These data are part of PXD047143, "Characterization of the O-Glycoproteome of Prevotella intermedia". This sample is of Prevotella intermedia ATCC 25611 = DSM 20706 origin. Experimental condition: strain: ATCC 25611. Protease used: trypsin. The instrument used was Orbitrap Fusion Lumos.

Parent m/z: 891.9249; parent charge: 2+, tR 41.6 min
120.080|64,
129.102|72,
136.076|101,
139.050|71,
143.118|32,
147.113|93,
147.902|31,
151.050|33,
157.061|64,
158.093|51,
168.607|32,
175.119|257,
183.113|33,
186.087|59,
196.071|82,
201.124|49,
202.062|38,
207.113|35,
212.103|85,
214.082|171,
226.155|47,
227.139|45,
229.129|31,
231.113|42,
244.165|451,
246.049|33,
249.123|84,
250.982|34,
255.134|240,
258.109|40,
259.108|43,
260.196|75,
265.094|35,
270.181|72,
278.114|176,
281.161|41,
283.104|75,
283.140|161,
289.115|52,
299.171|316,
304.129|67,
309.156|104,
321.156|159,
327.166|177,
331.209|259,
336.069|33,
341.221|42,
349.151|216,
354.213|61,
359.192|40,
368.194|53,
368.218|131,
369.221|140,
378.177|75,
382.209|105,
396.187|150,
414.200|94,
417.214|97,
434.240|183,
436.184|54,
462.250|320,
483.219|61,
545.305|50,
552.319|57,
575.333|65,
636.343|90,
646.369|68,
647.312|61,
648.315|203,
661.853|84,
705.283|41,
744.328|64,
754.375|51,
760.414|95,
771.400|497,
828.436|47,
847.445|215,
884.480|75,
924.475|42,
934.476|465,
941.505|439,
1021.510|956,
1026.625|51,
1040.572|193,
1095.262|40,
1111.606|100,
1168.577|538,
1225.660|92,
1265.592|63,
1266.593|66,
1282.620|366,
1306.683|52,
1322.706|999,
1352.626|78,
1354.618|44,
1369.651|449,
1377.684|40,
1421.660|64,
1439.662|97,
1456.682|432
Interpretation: (ac)-GGGLSSNFSSSNAIMGVR - possible, 55%
Peak identities:
ion	m/z
imm F	120.080
b2-H2O	139.050
b2	157.061
y1-NH3	158.093
y1	175.119
int. LS-H2O	183.113
a3	186.087
b3-H2O	196.071
int. LS	201.124
b3	214.082
int. SSN	289.115
a4	299.171
b4-H2O	309.156
b4	327.166
y3	331.209
int. SNF	349.151
b5-H2O	396.187
b5	414.200
int. SSNF	436.184
y4	462.250
b6-H2O	483.219
y5	575.333
y6	646.369
b8-H2O	744.328
y7	760.414
y8	847.445
y9	934.476
y10	1021.510
y11	1168.577
y12-NH3	1265.592
y12-NH3 13C	1266.593
y12	1282.620
y13-NH3	1352.626
y13	1369.651
y14-NH3	1439.662
y14	1456.682